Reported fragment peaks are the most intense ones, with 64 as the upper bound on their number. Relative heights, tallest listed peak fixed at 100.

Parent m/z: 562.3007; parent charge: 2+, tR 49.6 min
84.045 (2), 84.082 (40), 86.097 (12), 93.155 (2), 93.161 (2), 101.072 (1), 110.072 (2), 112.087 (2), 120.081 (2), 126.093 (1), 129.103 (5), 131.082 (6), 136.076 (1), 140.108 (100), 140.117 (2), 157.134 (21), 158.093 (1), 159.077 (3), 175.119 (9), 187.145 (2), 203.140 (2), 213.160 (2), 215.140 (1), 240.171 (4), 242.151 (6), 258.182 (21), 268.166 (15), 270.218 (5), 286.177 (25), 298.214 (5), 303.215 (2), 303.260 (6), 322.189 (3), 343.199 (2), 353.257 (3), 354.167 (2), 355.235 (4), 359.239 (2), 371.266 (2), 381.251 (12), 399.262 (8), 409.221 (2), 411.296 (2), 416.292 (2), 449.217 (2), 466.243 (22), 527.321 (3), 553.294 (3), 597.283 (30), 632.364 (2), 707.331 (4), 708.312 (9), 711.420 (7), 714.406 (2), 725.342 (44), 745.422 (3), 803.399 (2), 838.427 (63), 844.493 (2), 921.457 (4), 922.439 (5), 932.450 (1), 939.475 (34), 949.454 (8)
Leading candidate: K(+56.03)TIQMGSFR [90%]
Matched intensity: 61% | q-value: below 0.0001 | Taxon: Homo sapiens | Neutral mass: 1122.587 Da | Order not fixed by the main ion series: none
Peak annotations:
Q-NH3 immonium	84.045
L/I immonium	86.097
Q immonium	101.072
R-NH3 immonium	112.087
F immonium	120.081
a1	157.134
y1-NH3	158.093
y1	175.119
internal TI-CO	187.145
internal TI	215.140
internal IQ	242.151
a2	258.182
b2-H2O	268.166
b2	286.177
y2	322.189
internal TIQ	343.199
y6-H2O++	354.167
a3	371.266
b3-H2O	381.251
b3	399.262
y3	409.221
y4-NH3	449.217
y4	466.243
b4	527.321
precursor-H2O++	553.294
y5	597.283
y6-H2O	707.331
y6-NH3	708.312
y6	725.342
y7	838.427
y8-H2O	921.457
b8-NH3	932.450
y8	939.475

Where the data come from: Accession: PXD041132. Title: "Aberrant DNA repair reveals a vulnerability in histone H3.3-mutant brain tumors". Sample: Homo sapiens. Experimental condition: strain: U2OS; material: cells (histone gel bands from total extract). Protein digestion was performed with trypsin. Fragmentation: HCD; instrument: Q Exactive HF.